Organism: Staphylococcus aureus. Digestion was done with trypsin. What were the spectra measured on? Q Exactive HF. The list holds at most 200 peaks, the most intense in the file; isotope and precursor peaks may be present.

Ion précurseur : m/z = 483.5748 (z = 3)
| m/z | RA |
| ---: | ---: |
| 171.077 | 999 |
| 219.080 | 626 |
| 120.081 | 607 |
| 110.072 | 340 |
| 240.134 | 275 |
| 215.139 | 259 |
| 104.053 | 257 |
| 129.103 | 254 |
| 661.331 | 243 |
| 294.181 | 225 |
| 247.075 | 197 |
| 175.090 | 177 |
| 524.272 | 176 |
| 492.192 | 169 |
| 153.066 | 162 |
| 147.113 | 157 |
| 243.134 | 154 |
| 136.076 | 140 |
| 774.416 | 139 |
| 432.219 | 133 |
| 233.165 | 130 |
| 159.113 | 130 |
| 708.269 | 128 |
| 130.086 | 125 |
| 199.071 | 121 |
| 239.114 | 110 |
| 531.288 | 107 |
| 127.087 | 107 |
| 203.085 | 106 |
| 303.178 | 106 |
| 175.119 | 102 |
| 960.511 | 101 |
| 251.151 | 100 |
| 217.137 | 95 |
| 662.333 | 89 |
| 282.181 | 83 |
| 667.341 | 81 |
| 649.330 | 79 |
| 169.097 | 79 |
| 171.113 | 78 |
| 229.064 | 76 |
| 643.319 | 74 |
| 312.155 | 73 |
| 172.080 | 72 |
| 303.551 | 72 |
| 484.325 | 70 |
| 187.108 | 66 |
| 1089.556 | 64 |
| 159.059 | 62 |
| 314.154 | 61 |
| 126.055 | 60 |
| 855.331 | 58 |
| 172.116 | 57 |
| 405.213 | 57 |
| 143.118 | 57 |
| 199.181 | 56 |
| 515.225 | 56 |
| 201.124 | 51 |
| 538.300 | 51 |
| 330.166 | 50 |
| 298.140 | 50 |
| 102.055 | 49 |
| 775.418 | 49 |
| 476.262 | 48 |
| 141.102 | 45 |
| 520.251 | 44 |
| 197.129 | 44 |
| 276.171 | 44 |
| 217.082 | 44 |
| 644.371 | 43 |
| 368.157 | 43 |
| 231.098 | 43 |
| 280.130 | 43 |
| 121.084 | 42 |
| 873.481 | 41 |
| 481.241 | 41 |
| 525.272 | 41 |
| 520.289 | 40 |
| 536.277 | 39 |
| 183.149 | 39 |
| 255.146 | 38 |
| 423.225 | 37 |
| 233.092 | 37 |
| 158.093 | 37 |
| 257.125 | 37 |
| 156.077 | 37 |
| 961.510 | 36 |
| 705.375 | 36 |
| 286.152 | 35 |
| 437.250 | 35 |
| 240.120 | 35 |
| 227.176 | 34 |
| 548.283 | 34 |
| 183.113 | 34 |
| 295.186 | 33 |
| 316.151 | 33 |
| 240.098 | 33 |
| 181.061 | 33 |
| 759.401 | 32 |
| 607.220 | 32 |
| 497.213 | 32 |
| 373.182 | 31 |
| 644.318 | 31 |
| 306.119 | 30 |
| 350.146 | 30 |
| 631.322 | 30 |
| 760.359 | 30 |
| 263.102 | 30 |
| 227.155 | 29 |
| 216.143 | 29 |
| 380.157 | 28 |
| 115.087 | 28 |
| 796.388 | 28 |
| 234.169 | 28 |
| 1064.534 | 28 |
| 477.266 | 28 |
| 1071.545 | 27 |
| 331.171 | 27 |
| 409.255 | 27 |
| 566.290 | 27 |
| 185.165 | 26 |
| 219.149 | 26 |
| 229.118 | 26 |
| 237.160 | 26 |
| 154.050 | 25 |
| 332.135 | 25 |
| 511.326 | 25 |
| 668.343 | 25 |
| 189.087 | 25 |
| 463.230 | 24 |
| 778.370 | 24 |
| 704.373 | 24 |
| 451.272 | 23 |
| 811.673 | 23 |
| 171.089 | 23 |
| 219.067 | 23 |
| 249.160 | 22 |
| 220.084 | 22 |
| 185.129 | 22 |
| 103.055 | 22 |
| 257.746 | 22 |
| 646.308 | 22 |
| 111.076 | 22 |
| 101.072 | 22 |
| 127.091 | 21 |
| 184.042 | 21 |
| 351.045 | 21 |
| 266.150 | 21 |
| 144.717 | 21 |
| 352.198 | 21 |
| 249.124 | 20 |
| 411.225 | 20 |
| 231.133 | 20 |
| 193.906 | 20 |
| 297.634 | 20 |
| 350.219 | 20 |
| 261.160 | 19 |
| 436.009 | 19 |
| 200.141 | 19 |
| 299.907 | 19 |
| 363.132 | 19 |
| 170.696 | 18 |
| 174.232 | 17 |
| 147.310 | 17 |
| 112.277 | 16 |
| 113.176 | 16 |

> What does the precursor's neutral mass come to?
Applying (m/z − 1.00728) × 3 yields 1447.703 Da.

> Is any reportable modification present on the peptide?
No.

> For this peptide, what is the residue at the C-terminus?
The residue is lysine (K).

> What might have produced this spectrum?
DMIESVLHTEFK
Confidence: 0.99

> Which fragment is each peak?
y1 at 147.113; y2 at 294.181; y3 at 423.225; y4 at 524.272; y5 at 661.331; y6 at 774.416; y7 at 873.481; y7(2+) at 437.250; y8 at 960.511; y9 at 1089.556; y11(2+) at 667.341; b2 at 247.075; b8(2+) at 463.230; y1-H2O at 129.103; y1-NH3 at 130.086; y2-H2O at 276.171; y3-H2O at 405.213; y5-H2O at 643.319; y9-H2O at 1071.545; y9-H2O(2+) at 536.277; b2-H2O at 229.064; a2 at 219.080; internal ESV-H2O at 298.140; internal IES-H2O at 312.155; internal ESV at 316.151; internal IES at 330.166; internal HTE-H2O at 350.146; internal VLH at 350.219; internal LHT at 352.198; internal HTE at 368.157; internal LHTE at 481.241; internal HTEF at 515.225; E immonium at 102.055; M immonium at 104.053; H immonium at 110.072; F immonium at 120.081; H immonium+i at 111.076; F immonium+i at 121.084; a2+i at 220.084; y2+i at 295.186; y4+i at 525.272; y5-H2O+i at 644.318; y5+i at 662.333; y6+i at 775.418; y8+i at 961.510

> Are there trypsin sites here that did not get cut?
It has none.